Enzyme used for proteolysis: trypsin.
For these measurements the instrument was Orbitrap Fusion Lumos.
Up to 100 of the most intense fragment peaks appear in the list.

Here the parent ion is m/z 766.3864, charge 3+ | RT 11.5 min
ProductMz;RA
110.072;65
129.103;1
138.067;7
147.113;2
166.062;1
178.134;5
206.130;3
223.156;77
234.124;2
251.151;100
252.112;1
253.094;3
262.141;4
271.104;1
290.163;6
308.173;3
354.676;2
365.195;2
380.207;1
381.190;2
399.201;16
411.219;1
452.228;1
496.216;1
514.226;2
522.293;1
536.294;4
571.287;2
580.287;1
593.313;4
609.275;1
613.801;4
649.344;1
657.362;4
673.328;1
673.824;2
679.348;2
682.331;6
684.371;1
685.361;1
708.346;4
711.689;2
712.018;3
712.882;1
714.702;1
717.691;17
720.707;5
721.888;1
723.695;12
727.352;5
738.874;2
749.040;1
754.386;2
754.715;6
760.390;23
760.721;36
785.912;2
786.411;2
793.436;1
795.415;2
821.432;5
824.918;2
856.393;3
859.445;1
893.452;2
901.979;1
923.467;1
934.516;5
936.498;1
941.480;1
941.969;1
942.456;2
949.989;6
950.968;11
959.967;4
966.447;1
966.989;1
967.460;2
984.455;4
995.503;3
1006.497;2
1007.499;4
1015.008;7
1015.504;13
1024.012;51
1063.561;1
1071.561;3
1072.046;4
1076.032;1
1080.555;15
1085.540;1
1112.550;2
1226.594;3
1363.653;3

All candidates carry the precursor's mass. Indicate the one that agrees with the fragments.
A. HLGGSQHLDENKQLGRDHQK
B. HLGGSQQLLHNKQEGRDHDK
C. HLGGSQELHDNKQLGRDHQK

HLGGSQQLLHNKQEGRDHDK, labeled B. A count of matched b and y ions gives 13 for A, 36 for B and 13 for C.

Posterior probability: 99%
Explained peaks:
y1: 147.11
y2: 262.14
y3: 399.20
y4: 514.23
y6: 727.35
y7: 856.39
y8: 984.46
y9: 1112.55
y10: 1226.59
y10^2: 613.80
y11: 1363.65
y11^2: 682.33
y12^2: 738.87
y13^2: 795.42
y14^2: 859.45
y15^2: 923.47
y16^2: 966.99
y17^2: 995.50
y18^2: 1024.01
y19^2: 1080.56
y19^3: 720.71
b2: 251.15
b3: 308.17
b4: 365.20
b5: 452.23
b6: 580.29
b7: 708.35
b7^2: 354.68
b8: 821.43
b8^2: 411.22
b9: 934.52
b10^2: 536.29
b11^2: 593.31
b12^2: 657.36
b14^2: 785.91
b17^2: 949.99
b19^2: 1076.03
y1-H2O: 129.10
y3-H2O: 381.19
y4-H2O: 496.22
y8-H2O: 966.45
y11-H2O^2: 673.33
y11-NH3^2: 673.82
y13-H2O^2: 786.41
y18-H2O^2: 1015.01
y18-NH3^2: 1015.50
y19-NH3^2: 1072.05
b3-H2O: 290.16
b13-NH3^2: 712.88
b17-NH3^2: 941.48
a2: 223.16
a8: 793.44
p-H2O^3: 760.39
p-NH3^3: 760.72
internal HN: 252.11
internal DH: 253.09
internal HNK: 380.21
immonium H: 110.07